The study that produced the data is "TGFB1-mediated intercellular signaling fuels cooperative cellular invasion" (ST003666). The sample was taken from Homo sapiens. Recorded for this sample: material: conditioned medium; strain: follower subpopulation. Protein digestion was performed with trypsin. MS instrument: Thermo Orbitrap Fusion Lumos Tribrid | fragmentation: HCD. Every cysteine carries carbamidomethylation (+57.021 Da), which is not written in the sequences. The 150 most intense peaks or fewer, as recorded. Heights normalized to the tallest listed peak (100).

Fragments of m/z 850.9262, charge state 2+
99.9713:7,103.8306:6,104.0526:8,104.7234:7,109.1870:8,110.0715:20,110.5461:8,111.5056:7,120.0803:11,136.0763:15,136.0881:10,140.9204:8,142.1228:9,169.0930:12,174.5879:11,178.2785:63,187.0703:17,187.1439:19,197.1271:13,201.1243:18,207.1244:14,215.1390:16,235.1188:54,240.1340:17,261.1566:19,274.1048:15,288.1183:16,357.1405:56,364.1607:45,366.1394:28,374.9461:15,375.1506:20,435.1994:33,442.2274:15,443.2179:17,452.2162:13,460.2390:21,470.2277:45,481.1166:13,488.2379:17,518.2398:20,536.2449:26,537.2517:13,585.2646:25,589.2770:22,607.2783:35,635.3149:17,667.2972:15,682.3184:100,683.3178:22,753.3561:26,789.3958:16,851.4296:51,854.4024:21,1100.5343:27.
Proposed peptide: ISGETIFVTAPHEATAG, strong, 90%
Modified residues: none; Mass error: -2.3 ppm; Cleavages seen: 7 of 16; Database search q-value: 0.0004; Species: Homo sapiens; Residues the ladder does not order: I1-S2, G3-T5, F7-V8, H12-G17
Peak identities:
682.3184	y7
470.2277	b5-H2O
364.1607	internal-PHE
435.1994	internal-APHE
1100.5343	y11
536.2449	internal-PHEAT
753.3561	y8
585.2646	y6
683.3178	y7 iso1
854.4024	y9
460.2390	a5
375.1506	internal-SGET
110.0715	imm(H)
201.1243	b2
488.2379	b5
240.1340	b3-H2O
288.1183	internal-GET
274.1048	internal-SGE
537.2517	internal-PHEAT iso1
120.0803	imm(F)